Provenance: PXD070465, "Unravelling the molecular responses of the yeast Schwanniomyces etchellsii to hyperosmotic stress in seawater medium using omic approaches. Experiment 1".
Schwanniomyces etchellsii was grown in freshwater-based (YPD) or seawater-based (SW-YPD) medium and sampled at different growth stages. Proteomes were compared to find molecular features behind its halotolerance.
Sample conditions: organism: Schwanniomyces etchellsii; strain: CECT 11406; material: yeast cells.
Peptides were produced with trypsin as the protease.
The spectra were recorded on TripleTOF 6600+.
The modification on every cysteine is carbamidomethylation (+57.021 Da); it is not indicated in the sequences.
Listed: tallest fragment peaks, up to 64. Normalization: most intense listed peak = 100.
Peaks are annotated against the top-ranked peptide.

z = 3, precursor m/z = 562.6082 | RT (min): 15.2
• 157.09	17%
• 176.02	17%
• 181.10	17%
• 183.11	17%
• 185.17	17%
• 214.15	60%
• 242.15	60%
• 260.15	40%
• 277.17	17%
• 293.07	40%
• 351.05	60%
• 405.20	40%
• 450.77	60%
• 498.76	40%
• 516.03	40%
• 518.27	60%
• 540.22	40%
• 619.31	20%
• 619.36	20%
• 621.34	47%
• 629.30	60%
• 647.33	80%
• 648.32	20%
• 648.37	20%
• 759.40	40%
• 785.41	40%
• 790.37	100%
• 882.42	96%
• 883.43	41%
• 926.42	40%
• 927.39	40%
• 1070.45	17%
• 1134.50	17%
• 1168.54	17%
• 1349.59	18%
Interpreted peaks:
405.20 y3 +EEK
518.27 y4 +I
647.33 y5 +E
926.42 b8
1168.54 b10 +IE
Best hit: IHNFGENNIEIEEK
Posterior probability: 90%
Molecular formula: C73H112N20O26
Precursor error: -1.7 ppm
Bonds covered: 4 of 13
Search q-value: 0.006
Observed mass: 1684.803 Da